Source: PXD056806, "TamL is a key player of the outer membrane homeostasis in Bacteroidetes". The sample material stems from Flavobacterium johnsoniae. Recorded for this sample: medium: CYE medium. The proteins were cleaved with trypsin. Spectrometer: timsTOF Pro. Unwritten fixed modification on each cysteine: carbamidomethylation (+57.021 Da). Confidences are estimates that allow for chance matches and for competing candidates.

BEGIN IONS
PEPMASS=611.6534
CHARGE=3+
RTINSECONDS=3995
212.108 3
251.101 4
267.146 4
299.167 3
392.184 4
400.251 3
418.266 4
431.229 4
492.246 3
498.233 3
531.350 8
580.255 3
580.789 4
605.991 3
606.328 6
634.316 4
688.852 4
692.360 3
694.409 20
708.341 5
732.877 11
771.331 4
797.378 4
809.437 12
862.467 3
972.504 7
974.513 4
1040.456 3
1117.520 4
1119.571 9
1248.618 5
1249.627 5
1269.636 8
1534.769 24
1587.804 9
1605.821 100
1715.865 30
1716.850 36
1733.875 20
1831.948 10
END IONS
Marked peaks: {"418.266": "y4", "531.350": "y5", "694.409": "y6", "809.437": "y7", "972.504": "y8", "1119.571": "y9", "1248.618": "y10", "688.852": "y11²⁺", "1534.769": "y13", "1605.821": "y14", "1733.875": "y15", "299.167": "b3", "431.229": "b8²⁺", "708.341": "b12²⁺", "400.251": "y4-H2O", "1587.804": "y14-H2O", "1715.865": "y15-H2O", "1716.850": "y15-NH3", "392.184": "int. DYI", "492.246": "int. SKEF", "1249.627": "y10 M+1"}
Call: VQAASKEFYDYIGTLK [99%]
Mods: none | Chemical formula: C85H129N19O26 | Theoretical neutral mass: 1831.9356 Da | Cleavages seen: 11 of 15 | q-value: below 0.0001 | Residues whose order the peaks leave open: A4-S5, G13-K16